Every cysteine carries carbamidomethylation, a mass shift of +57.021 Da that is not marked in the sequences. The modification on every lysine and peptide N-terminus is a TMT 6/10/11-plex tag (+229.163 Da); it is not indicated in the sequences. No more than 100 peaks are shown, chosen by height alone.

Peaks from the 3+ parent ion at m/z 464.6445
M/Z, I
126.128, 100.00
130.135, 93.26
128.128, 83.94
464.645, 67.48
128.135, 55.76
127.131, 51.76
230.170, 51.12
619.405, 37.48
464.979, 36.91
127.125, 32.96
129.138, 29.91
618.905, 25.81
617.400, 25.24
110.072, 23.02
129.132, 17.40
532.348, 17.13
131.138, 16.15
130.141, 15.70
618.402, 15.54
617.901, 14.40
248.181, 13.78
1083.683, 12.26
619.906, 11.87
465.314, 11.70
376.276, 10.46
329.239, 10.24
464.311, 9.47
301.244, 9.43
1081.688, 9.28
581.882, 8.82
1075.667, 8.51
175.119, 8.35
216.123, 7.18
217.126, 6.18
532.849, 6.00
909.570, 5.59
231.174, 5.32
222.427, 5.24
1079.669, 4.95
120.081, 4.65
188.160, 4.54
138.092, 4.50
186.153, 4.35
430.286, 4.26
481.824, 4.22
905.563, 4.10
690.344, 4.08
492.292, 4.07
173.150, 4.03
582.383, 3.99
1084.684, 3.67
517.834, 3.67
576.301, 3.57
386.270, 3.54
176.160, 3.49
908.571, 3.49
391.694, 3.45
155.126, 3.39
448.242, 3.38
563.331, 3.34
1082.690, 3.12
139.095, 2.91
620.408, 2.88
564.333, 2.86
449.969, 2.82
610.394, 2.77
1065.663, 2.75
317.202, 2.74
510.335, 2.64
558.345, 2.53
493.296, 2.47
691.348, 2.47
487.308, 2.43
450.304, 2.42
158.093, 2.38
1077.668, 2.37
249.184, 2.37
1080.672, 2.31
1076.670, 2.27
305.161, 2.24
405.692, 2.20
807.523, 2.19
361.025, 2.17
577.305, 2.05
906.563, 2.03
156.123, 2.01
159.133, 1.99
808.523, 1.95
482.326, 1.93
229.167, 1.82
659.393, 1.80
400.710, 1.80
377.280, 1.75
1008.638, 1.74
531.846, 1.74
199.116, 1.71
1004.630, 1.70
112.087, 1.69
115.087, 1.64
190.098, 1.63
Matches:
1. VTGATKK | high
Modifications: only the fixed ones; Mass error: +0.0 ppm; Backbone bonds with an ion: 6 of 6; Neutral mass: 1390.912 Da
Labelled peaks:
ion	m/z
reporter	126.13
reporter	127.13
reporter	127.13
reporter	128.13
reporter	128.14
reporter	129.13
reporter	129.14
reporter	130.14
reporter	130.14
reporter	131.14
whole tag	230.17
whole tag M+1	231.17
a1	301.24
b1	329.24
y1	376.28
y1 M+1	377.28
b2	430.29
p 3+	464.65
p 3+ M+1	464.98
p 3+ M+2	465.31
y5 2+	481.82
y5 2+ M+1	482.33
b3	487.31
y6 2+	532.35
y6 2+ M+1	532.85
b4	558.35
b5	659.39
Probably co-isolated: SMQNHAAVFR/3 at m/z 463.91, with y1 175.12, b2 448.24, y4 492.29, y5 563.33, b3 576.30, b4 690.34

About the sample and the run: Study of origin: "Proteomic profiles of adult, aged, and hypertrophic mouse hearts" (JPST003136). The biological source of the sample is Mus musculus. Left ventricles homogenized and sonicated, trypsin digested, TMT 10-plex labelled, high-pH reversed-phase fractionated; nanoLC on Easy-nLC, 120 min gradient, Q-Exactive HF DDA top 15. Sample conditions: strain: C57BL/6J; material: heart left ventricle. Digestion protease: trypsin. Ion dissociation was performed by HCD.